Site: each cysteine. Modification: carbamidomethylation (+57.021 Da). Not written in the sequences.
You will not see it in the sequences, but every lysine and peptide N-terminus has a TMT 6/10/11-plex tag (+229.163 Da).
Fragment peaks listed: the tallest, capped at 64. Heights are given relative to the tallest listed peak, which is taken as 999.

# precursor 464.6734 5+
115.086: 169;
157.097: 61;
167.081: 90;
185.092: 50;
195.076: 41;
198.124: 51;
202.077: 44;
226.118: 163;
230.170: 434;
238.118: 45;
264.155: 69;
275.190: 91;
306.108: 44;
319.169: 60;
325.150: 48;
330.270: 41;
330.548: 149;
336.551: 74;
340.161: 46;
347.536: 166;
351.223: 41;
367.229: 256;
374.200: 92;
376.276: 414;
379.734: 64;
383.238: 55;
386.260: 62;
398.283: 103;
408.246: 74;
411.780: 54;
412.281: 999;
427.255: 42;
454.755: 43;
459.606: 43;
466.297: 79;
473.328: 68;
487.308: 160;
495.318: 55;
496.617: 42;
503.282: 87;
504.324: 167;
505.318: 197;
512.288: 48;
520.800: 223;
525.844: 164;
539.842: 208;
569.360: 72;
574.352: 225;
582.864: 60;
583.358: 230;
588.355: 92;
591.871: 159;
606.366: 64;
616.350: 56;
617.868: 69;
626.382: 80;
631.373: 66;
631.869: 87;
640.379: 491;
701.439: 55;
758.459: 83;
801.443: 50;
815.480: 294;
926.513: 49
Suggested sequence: none found
Neutral mass: 2318.331 Da

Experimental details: Sampled organism(s): Chryseobacterium sp. P567. For digestion, trypsin was used. Fragment spectra were generated by HCD and measured on Orbitrap Exploris 480.